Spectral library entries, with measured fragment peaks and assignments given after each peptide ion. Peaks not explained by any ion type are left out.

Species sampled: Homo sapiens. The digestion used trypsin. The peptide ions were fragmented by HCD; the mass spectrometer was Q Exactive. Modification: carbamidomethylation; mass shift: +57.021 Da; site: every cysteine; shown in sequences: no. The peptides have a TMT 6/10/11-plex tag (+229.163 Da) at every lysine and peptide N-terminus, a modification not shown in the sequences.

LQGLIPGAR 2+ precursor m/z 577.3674
155.082 12 int(PG)
158.093 13 y1-17
175.119 80 y1
226.119 16 int(PGA)
230.171 83 whole tag
286.152 11 y3-17
299.172 11 int(QGL)
315.260 23 a1
343.255 33 b1
383.204 83 y4-17
400.231 43 y4
471.315 20 b2
513.316 10 y5
528.336 43 b3
613.426 33 a4
641.421 100 b4
683.421 29 y7
726.510 13 a5
754.505 67 b5
794.453 11 y8-17
811.480 46 y8
908.580 8 b7
Assignment confidence: confident

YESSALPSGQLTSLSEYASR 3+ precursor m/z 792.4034
136.076 5 Imm-Y
157.097 8 int(PS-28)
158.093 5 y1-17
175.119 17 y1
185.092 17 int(PS)
186.087 5 int(GQ)
224.103 9 int(PSG-18)
230.171 11 whole tag
242.114 6 int(PSG)
245.125 7 y2-17
262.151 6 y2
333.189 5 y3
370.172 30 int(PSGQ)
380.146 5 int(SEY)
393.234 11 b1
496.252 18 y4
522.277 13 b2
609.310 12 b3
625.295 5 y5
668.347 7 a4
678.331 13 b4-18
696.342 45 b4
712.328 28 y6
739.384 22 a5
749.368 14 b5-18
767.379 100 b5
825.412 11 y7
852.468 12 a6
880.463 74 b6
912.444 27 y8
995.480 5 y9-18
1013.491 37 y9
1126.574 12 y10
1398.687 6 y13
1495.739 5 y14
Assignment confidence: confident